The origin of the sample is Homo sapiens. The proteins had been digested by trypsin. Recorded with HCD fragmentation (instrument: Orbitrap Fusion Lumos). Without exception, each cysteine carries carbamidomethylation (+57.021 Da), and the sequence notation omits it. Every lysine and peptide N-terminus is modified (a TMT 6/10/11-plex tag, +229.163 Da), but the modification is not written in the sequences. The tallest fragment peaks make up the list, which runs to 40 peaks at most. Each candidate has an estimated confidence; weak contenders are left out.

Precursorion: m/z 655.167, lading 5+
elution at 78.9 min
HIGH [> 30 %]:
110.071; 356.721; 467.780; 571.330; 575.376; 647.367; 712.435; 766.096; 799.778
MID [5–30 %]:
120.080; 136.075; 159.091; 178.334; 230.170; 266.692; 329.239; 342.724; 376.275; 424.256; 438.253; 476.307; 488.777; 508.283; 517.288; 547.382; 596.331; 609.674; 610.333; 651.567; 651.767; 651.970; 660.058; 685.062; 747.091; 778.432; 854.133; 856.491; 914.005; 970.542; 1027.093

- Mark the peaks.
  110.071 (immonium H) | 120.080 (immonium F) | 136.075 (immonium Y) | 159.091 (immonium W) | 230.170 (cleaved tag) | 266.692 (y2^2) | 329.239 (b1) | 356.721 (b4^2) | 376.275 (y1) | 438.253 (b5^2) | 467.780 (y6^2) | 476.307 (b2) | 488.777 (b6^2) | 508.283 (b7-H2O^2) | 517.288 (b7^2) | 547.382 (a3) | 571.330 (y11^3) | 575.376 (b3) | 609.674 (y12^3) | 610.333 (b8^2) | 647.367 (y13^3) | 651.567 (precursor-H2O^5) | 651.767 (precursor-NH3^5) | 651.970 (precursor-NH3^5+i) | 685.062 (y14^3) | 712.435 (b4) | 747.091 (y15^3) | 766.096 (y16^3) | 799.778 (y17^3) | 854.133 (y18^3) | 856.491 (y11^2) | 914.005 (y12^2) | 970.542 (y13^2) | 1027.093 (y14^2)

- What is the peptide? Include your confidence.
  * VFVHYTGWLLDGTKFDSSLDRK (prob. 99%)

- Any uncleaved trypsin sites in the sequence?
  Yes; the enzyme missed 2, after K14 and R21.

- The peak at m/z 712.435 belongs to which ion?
  The annotation at m/z 712.435 is b4, which stands for the first 4 residues (VFVH), charge 1+.